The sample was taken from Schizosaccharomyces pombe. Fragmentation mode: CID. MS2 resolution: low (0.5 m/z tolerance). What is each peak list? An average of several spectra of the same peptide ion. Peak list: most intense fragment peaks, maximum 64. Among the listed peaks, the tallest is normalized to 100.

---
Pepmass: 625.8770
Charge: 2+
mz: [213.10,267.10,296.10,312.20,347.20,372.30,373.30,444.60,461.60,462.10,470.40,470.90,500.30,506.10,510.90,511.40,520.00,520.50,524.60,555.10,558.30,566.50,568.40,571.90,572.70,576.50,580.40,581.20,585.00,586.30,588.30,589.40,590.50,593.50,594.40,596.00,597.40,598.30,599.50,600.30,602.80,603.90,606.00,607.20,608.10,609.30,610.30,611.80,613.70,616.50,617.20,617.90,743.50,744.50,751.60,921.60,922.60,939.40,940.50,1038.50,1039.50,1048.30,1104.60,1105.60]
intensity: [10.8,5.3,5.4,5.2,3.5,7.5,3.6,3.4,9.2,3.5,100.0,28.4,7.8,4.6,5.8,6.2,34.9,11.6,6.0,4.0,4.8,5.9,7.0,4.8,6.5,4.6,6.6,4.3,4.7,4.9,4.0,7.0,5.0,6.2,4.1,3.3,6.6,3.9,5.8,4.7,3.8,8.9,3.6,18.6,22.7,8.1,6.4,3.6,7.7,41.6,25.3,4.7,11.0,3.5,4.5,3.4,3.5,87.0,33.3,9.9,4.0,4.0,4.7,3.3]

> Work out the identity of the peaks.
b2: 213.10
b3: 312.20
y8++: 470.40
y4: 500.30
y9++: 520.00
precursor-H2O++: 616.50
y6: 743.50
y6 iso1: 744.50
b7: 751.60
y8-H2O: 921.60
y8: 939.40
y8 iso1: 940.50
y9: 1038.50
y9 iso1: 1039.50
b10: 1104.60
b10 iso1: 1105.60

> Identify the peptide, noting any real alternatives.
VLVPVNEKPQK (prob. 99%)

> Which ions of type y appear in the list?
y4, y6, y8 and y9.

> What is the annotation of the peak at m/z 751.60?
Peak at m/z 751.60, assigned b7: the first 7 residues (VLVPVNE), charge 1+.